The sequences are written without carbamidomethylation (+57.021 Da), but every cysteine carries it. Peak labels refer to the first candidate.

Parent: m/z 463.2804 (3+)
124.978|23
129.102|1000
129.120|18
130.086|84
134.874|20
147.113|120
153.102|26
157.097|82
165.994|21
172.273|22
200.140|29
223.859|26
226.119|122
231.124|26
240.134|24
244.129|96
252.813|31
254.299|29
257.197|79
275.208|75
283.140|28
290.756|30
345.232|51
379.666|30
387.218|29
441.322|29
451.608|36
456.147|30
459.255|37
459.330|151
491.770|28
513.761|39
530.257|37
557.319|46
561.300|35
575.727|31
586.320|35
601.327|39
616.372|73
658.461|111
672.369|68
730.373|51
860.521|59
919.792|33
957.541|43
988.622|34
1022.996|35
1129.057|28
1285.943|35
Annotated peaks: a2 = 129.102; y1-NH3 = 130.086; y1 = 147.113; b2 = 157.097; int AK = 200.140; a3 = 244.129; y2-H2O = 257.197; y2 = 275.208; y4-H2O = 441.322; int DKKS = 459.255; y4 = 459.330; b10-H2O++ = 491.770; b11++ = 557.319; y11++ = 616.372; y6 = 658.461; b7 = 730.373; y8 = 860.521; y9 = 988.622
Top candidate: GVDKKSDAKAIKK 0.99
Mods: none
Calculated mass: 1386.8195 Da
Precursor mass error: -0.1 ppm
Intensity explained: 67%
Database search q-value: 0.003
Organism: Caenorhabditis elegans
Measured neutral mass: 1386.819 Da
Specificity: one end was not made by the enzyme
Residues whose order the peaks leave open: G1-V2, D3-K4, S6-D7, A8-K9, A10-I11

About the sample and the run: The analysed material came from Caenorhabditis elegans. The sample: strain: syp-4::ha(ie29); gfp::cosa-1(meIs8); genotype: HA-tagged SYP-4, GFP-tagged COSA-1; material: meiotic nuclei from germline; time: young adult (48 hours after L1); medium: peptone-enriched nematode growth medium with E. coli OP50; treatment: bait: anti-HA antibody (SYP-4::HA); extract: anti-HA immunoprecipitation, in-gel digestion. The peptides result from digestion with chymotrypsin.